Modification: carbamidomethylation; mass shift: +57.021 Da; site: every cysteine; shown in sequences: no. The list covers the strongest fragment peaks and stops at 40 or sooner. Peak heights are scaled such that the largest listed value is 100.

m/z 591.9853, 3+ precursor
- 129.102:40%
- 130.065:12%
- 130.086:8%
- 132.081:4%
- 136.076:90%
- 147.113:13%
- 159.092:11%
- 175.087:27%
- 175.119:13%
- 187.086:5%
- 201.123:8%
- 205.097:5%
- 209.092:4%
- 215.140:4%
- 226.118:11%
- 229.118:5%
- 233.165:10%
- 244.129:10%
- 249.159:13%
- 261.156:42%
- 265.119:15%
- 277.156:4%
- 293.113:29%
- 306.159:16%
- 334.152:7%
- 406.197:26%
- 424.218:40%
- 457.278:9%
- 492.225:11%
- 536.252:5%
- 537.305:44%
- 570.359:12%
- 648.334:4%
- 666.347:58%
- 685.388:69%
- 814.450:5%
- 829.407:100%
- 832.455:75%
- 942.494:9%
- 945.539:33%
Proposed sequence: KQTVLDFLYELYNK, probability 99%
Mods: none | Bond coverage: 10 of 13 | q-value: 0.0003 | Measured neutral mass: 1772.934 Da
Annotation:
m/z 129.102: y1-H2O
m/z 130.086: y1-NH3
m/z 136.076: imm(Y)
m/z 147.113: y1
m/z 201.123: internal-TV
m/z 229.118: internal-LD
m/z 244.129: y2-NH3
m/z 249.159: internal-LY-CO
m/z 261.156: y2
m/z 265.119: internal-YE-CO
m/z 277.156: internal-LY
m/z 293.113: internal-YE
m/z 406.197: y6-H2O²⁺
m/z 424.218: y3
m/z 457.278: b4
m/z 537.305: y4
m/z 570.359: b5
m/z 648.334: y5-H2O
m/z 666.347: y5
m/z 685.388: b6
m/z 814.450: b7-H2O
m/z 829.407: y6
m/z 832.455: b7
m/z 942.494: y7
m/z 945.539: b8

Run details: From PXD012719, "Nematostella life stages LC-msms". The material is from Nematostella vectensis. Protease used: trypsin. Spectra from Q Exactive. Fragments with a clear isotope pattern were recalculated as singly charged ions.